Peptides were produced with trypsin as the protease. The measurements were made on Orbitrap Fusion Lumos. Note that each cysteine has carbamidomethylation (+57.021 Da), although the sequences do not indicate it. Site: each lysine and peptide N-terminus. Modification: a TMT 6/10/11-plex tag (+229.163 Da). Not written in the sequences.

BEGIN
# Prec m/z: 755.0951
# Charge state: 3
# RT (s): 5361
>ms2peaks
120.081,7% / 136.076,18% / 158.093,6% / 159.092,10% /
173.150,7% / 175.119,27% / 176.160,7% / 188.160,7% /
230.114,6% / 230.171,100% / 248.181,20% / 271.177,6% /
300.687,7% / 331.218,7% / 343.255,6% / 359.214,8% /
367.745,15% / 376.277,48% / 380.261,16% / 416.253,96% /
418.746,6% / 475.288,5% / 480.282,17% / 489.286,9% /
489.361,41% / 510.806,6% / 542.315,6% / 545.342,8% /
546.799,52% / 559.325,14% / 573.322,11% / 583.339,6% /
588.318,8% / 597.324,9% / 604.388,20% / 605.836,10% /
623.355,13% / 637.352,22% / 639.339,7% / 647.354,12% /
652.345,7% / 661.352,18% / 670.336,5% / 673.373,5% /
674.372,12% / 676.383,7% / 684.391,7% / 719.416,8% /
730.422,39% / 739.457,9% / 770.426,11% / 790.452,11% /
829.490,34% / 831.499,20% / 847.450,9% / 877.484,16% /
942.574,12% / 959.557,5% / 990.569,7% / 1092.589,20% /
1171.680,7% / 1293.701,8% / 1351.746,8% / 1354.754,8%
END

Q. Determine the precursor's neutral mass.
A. From (m/z − 1.00728) × 3 we get 2262.263 Da.

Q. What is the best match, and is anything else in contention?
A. VRDTYLDTQIVGQTGVIR
Assignment confidence: confident

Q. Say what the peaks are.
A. 230.171 (whole tag), 546.799 (b7(2+)), 730.422 (y7), 829.490 (y8), 175.119 (y1), 1092.589 (b7), 136.076 (Y immonium), 661.352 (b9(2+)), 480.282 (b6-H2O(2+)), 942.574 (y9), 489.286 (b6(2+)), 847.450 (b5-NH3), 597.324 (b8(2+)), 545.342 (y5), 588.318 (b8-H2O(2+)), 684.391 (b4-NH3), 1171.680 (y11), 300.687 (b3(2+)), 652.345 (b9-H2O(2+)), 271.177 (y2-NH3), 583.339 (b3-NH3), 158.093 (y1-NH3), 959.557 (b6-H2O)

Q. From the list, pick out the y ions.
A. y1, y5, y7, y8, y9 and y11.